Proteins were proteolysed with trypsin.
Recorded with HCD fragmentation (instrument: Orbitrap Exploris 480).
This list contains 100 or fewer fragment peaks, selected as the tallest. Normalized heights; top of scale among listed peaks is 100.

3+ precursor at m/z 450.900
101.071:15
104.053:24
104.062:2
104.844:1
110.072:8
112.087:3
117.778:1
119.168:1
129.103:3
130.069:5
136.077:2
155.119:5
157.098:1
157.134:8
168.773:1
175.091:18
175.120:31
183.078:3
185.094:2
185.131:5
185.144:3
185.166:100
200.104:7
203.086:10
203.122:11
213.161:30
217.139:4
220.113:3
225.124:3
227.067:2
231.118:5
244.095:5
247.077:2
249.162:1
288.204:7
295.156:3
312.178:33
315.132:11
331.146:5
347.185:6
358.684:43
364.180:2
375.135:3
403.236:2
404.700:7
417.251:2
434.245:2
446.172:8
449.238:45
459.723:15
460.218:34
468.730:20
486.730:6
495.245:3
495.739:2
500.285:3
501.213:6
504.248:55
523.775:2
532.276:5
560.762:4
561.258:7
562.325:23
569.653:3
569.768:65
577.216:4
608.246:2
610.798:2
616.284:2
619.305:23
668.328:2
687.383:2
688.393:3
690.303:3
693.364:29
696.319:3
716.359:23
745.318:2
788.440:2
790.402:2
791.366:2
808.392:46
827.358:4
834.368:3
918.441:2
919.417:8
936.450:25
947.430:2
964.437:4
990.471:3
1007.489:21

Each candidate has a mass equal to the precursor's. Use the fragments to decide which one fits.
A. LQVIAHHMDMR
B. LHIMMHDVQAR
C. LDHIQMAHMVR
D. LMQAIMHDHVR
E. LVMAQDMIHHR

Select E (LVMAQDMIHHR). How many b and y ions match? 2 for A, 2 for B, 2 for C, 2 for D and 16 for E.

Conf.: 99%
What each peak is: [(175.12, "y1+"), (312.18, "y2+"), (449.24, "y3+"), (225.12, "y3++"), (562.33, "y4+"), (693.36, "y5+"), (347.19, "y5++"), (808.39, "y6+"), (404.70, "y6++"), (936.45, "y7+"), (468.73, "y7++"), (1007.49, "y8+"), (504.25, "y8++"), (569.77, "y9++"), (619.31, "y10++"), (213.16, "b2+"), (295.16, "y2-NH3+"), (791.37, "y6-NH3+"), (918.44, "y7-H2O+"), (919.42, "y7-NH3+"), (459.72, "y7-H2O++"), (460.22, "y7-NH3++"), (990.47, "y8-NH3+"), (495.25, "y8-H2O++"), (495.74, "y8-NH3++"), (560.76, "y9-H2O++"), (561.26, "y9-NH3++"), (185.17, "a2+"), (175.09, "internal MA-CO"), (200.10, "internal AQ"), (203.09, "internal MA"), (203.12, "internal VM-CO"), (231.12, "internal VM"), (244.10, "internal QD"), (247.08, "internal DM"), (315.13, "internal AQD"), (331.15, "internal MAQ"), (375.14, "internal QDM"), (446.17, "internal MAQD"), (101.07, "immonium Q"), (104.05, "immonium M"), (110.07, "immonium H"), (112.09, "immonium R-NH3")]